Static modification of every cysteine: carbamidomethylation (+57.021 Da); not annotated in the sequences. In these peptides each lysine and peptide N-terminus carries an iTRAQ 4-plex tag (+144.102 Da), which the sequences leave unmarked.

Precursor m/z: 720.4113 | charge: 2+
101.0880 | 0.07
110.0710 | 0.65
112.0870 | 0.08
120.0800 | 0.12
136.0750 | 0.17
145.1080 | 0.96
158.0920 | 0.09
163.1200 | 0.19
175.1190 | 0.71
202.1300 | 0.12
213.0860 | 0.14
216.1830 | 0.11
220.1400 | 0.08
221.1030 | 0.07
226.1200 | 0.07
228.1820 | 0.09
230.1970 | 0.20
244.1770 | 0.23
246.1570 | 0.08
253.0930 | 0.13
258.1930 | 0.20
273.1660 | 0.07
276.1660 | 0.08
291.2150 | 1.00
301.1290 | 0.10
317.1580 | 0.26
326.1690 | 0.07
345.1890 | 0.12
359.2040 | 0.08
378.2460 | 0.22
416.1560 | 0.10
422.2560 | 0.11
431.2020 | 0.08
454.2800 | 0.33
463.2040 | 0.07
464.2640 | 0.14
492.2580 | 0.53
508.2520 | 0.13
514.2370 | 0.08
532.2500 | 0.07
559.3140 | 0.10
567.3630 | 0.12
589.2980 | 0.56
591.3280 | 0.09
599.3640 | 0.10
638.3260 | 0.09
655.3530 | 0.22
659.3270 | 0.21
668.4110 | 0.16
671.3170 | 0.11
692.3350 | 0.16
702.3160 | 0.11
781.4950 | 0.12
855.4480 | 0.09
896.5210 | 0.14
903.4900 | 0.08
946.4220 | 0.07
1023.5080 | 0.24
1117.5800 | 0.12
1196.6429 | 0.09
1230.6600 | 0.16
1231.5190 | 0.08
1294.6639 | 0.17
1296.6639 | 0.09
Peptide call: VYHDITLYK
Confidence: 0.99
Not ruled out: none in contention
Precursor mass error: +1.2 ppm; Bond coverage: 7 of 8; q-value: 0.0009; Species: Mus musculus; Neutral mass: 1438.808 Da
Annotation: {"110.0710": "immonium H", "136.0750": "immonium Y", "145.1080": "whole tag", "216.1830": "a1+", "244.1770": "b1+", "291.2150": "y1+", "416.1560": "internal YHD", "454.2800": "y2+", "567.3630": "y3+", "659.3270": "b4+", "668.4110": "y4+", "781.4950": "y5+", "855.4480": "b6-H2O+", "896.5210": "y6+", "1196.6429": "y8+"}

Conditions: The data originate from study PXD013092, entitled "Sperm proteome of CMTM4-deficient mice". Organism(s): Mus musculus. Conditions of this sample: material: sperm; itraq mix: Cmtm4 knockout and wild type. Digestion: trypsin. Spectra from Q Exactive.